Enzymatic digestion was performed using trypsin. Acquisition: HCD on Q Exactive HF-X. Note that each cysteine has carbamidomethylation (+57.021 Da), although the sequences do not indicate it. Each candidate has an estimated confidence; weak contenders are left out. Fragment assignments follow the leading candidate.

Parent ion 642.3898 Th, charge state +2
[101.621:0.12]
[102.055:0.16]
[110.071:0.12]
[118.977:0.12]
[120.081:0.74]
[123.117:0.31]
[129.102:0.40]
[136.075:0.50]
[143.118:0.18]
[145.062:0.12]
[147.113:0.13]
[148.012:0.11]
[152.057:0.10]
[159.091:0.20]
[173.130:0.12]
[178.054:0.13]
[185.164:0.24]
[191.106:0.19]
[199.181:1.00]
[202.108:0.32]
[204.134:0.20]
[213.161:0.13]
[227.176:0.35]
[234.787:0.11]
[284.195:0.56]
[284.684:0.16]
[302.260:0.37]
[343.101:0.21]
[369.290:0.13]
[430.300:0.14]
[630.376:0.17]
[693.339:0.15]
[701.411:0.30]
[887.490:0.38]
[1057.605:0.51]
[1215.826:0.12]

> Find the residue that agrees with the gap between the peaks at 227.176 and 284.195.
A difference of 57.019 is observed; it matches glycine (G), residue mass 57.021.

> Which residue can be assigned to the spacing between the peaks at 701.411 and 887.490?
The distance between the peaks is 186.079, which fits the residue mass of tryptophan (W), 186.079.

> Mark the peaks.
* 147.11 = y1 +K
* 204.13 = y2 +G
* 430.30 = y4 +LL
* 630.38 = y6 +AE
* 701.41 = y7 +A
* 887.49 = y8 +W
* 1057.61 = y10 +GL
* 227.18 = b2 +LL
* 284.20 = b3 +G
* 129.10 = y1-H2O
* 199.18 = a2
* 102.06 = E immonium
* 159.09 = W immonium

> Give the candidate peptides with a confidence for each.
{"LLGLWAAELLGK": "99%"}

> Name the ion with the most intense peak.
The m/z 199.181 peak is a2, meaning the first 2 residues (LL), charge 1+, minus CO.

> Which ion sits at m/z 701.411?
The ion observed at m/z 701.411 is y7. It represents the last 7 residues (AAELLGK), charge 1+.